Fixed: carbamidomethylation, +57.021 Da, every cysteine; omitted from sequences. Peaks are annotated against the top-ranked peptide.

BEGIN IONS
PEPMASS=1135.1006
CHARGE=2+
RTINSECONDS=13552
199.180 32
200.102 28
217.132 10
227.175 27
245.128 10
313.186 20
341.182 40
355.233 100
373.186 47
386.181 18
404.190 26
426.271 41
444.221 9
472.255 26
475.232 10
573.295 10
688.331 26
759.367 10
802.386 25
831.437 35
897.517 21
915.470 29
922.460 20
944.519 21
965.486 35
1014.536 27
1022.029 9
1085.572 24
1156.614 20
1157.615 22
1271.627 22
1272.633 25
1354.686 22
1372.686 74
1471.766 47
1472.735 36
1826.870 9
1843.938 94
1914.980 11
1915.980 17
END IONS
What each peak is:
b3+	355.233
y17+	1843.938
y13+	1372.686
internal-PFQ	373.186
y14+	1471.766
b4+	426.271
a2+	199.180
y8+	915.470
internal-QA	200.102
y9+	1014.536
b2+	227.175
internal-PFQV	472.255
y6+	688.331
y3+	404.190
y12+ isotope	1272.633
y7+	802.386
y10+	1085.572
y11+ isotope	1157.615
y12+	1271.627
y13-H2O+	1354.686
b8+	897.517
internal-IQA	313.186
y17++	922.460
y11+	1156.614
y3-H2O+	386.181
y18+ isotope	1915.980
y18+	1914.980
internal-PF-CO	217.132
internal-PF	245.128
y4+	475.232
y19++	1022.029
internal-QAPF	444.221
Match: LIQAPFQVTDAAVLNNVAHTF [0.99]
Formula: C104H161N27O30
Calculated monoisotopic mass: 2268.1903 Da
Error: -1.6 ppm
Explained intensity: 83%
Taxon: Homo sapiens
Observed mass: 2268.187 Da
Residues the ladder does not order: P5-Q7, N16-V17, H19-F21

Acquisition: The analysed material came from Homo sapiens. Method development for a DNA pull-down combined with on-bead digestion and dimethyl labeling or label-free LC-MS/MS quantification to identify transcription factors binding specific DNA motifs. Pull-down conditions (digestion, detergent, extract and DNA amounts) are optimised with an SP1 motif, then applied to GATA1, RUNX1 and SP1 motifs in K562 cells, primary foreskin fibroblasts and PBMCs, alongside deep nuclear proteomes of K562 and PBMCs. The sample: strain: K562; treatment: none (nuclear proteome); extract: nuclear extract, FASP digest; method: label-free, SAX fractionation; fraction: SAX pH 6. Frag. method: HCD.